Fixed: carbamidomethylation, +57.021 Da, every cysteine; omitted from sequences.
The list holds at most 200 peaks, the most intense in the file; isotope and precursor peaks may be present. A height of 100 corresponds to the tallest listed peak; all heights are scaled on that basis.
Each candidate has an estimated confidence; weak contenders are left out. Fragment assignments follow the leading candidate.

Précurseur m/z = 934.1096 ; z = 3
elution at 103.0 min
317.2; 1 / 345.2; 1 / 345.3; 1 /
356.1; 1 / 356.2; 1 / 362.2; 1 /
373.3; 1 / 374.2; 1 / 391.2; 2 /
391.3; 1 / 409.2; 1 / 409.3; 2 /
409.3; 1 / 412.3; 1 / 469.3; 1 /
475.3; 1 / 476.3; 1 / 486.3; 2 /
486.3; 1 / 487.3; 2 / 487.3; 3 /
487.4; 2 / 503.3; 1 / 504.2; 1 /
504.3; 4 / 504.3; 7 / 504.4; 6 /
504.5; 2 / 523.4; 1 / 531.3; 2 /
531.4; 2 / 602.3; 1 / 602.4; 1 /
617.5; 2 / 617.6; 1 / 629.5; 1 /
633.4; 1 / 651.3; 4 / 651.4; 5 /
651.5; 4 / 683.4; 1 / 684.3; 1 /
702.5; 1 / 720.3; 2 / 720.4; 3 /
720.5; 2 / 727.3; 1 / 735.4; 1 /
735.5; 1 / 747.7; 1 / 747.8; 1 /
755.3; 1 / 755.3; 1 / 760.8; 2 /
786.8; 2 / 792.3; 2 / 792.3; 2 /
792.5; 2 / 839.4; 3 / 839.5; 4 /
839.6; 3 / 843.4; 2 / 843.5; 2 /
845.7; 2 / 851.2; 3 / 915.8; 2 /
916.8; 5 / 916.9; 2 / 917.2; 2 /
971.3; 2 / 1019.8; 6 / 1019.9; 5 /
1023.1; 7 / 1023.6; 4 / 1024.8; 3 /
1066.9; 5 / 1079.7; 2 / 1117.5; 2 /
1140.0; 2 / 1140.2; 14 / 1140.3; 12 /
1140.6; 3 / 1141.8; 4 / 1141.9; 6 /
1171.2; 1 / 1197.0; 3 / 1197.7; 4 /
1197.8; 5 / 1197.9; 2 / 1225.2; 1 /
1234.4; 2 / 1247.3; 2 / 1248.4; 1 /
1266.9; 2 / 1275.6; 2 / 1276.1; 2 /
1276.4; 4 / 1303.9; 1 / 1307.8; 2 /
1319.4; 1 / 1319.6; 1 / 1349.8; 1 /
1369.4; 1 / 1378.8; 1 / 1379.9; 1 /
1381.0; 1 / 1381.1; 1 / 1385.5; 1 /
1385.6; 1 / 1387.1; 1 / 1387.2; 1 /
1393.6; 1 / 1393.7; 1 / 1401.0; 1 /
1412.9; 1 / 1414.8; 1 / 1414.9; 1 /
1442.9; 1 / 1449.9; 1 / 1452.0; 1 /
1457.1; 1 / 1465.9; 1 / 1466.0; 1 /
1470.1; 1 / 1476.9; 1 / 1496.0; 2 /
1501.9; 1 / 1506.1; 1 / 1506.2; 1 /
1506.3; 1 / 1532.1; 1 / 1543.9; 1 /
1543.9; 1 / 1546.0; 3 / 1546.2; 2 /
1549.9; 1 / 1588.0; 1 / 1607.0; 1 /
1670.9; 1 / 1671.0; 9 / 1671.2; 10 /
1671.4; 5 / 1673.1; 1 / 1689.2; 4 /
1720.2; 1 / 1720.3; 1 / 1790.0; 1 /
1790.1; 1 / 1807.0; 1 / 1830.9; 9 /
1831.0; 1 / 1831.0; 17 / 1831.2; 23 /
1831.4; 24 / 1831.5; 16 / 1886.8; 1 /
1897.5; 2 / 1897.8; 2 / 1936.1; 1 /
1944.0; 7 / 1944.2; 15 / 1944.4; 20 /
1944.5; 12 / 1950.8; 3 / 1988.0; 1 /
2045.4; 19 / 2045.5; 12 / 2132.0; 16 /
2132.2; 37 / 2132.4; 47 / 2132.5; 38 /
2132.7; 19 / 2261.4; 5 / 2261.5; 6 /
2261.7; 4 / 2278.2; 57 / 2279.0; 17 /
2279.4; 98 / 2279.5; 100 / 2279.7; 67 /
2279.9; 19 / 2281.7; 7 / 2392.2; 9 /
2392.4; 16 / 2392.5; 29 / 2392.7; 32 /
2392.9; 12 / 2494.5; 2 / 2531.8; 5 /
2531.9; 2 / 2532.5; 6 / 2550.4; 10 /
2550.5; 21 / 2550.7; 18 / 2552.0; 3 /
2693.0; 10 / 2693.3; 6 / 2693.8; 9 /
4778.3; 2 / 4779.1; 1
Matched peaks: {"1671.2": "y14", "1831.2": "y15 +C", "1944.4": "y16 +L", "2045.4": "y17 +T", "1023.1": "y17++", "2132.4": "y18 +S", "1066.9": "y18++", "2279.5": "y19 +F", "1140.2": "y19++", "2392.5": "y20 +I", "1197.0": "y20++", "2550.5": "y22 +GT", "851.2": "y22+++", "2261.4": "y19-H2O", "2532.5": "y22-H2O", "1266.9": "y22-H2O++", "504.4": "b5-H2O", "651.5": "b6-H2O", "839.6": "b8-H2O"}
Candidate peptides:
1. SYGTIFSTLCSSEQIEEAHEWVVK 90%
PTMs: only the fixed ones | Molecular formula: C124H186N30O42S | Precursor mass error: +0.3 ppm | Cleavages seen: 8 of 23 | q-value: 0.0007 | Source protein: ribonucleoside-diphosphate reductase (nrdF, A0AAE2EI34) | Location: 124-147 | Neutral mass: 2799.307 Da | Residues whose order the peaks leave open: S1-Y2, G3-T4, S11-K24

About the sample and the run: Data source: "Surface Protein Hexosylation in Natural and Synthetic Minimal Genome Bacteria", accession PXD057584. Species in the dataset: Mycoplasmoides genitalium G37 and Mycoplasma mycoides subsp. capri str. GM12. Sample details: strain: JCVI-Syn3A; material: membrane-enriched cell fraction; genotype: synthetic minimal genome; medium: SP4 medium with 3 mg/mL maltose; time: stationary phase; extract: trypsin/Lys-C digest, C18 cleanup. Protease used: trypsin. Instrument = LTQ Orbitrap Velos Pro. Fragment tolerance: 0.5 m/z.